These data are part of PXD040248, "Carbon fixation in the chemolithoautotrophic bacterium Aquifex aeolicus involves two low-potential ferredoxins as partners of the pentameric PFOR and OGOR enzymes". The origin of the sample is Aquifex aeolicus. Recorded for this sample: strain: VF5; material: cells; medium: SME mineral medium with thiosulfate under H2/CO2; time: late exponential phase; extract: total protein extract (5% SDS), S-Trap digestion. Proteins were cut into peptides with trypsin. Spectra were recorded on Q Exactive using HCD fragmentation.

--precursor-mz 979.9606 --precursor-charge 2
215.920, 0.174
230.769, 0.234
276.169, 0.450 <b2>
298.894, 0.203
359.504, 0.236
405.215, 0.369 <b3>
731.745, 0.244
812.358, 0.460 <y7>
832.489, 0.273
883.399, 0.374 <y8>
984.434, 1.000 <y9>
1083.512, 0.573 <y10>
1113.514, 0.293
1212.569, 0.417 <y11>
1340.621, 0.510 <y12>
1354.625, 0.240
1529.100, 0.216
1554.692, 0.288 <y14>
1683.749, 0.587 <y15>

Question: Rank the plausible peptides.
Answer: FKEDVQEVTAGYEC[Carbamidomethyl]GVK
ID confidence: 99%
Other possibilities: none close

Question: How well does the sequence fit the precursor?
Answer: From the calculated m/z, 979.9618, an error of -1.3 ppm follows.

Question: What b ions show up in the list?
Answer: b2 and b3.